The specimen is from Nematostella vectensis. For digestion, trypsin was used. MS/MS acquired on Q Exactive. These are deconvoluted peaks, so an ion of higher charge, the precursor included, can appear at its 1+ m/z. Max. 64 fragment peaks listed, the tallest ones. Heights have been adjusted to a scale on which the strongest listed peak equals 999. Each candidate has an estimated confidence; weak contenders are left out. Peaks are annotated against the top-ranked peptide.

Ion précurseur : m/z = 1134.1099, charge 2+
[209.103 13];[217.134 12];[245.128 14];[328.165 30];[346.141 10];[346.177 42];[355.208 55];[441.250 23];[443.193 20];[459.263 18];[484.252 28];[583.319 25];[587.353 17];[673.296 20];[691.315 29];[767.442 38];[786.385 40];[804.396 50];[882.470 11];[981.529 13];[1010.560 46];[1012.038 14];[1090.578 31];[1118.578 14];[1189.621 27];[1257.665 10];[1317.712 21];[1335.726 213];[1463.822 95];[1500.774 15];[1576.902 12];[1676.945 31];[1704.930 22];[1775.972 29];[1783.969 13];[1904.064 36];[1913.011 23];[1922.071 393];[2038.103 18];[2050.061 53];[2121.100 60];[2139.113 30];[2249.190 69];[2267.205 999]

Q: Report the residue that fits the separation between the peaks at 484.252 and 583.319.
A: The peaks are 99.067 apart, matching valine (V) with residue mass 99.068.

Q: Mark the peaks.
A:
355.208 → y3
484.252 → y4
583.319 → y5
767.442 → y7
882.470 → y8
1010.560 → y9
1335.726 → y12
1463.822 → y13
1576.902 → y14
1922.071 → y17
346.141 → b3
443.193 → b4
691.315 → b6
804.396 → b7
1257.665 → b11
1500.774 → b13
1783.969 → b16
1913.011 → b17
2050.061 → b18
2121.100 → b19
1317.712 → y12-H2O
1904.064 → y17-H2O
673.296 → b6-H2O
786.385 → b7-H2O
2267.205 → prec
209.103 → HA internal
217.134 → PF-CO internal
245.128 → PF internal
328.165 → PFT-H2O internal
346.177 → PFT internal
459.263 → PFTI internal
587.353 → PFTIK internal

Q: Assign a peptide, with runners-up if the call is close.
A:
1) VMDPFTIKPLDKDAIVEHAK - secure

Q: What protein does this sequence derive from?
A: transketolase (NEMVEDRAFT_v1g162417, A7RT86), residues 535 to 554.

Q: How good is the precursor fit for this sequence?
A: A theoretical m/z of 1134.1088 puts the error at +0.9 ppm.

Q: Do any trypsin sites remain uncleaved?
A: Cleavage did not occur after K12; the total is 1.

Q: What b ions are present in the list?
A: b3, b4, b6, b7, b11, b13, b16, b17, b18 and b19.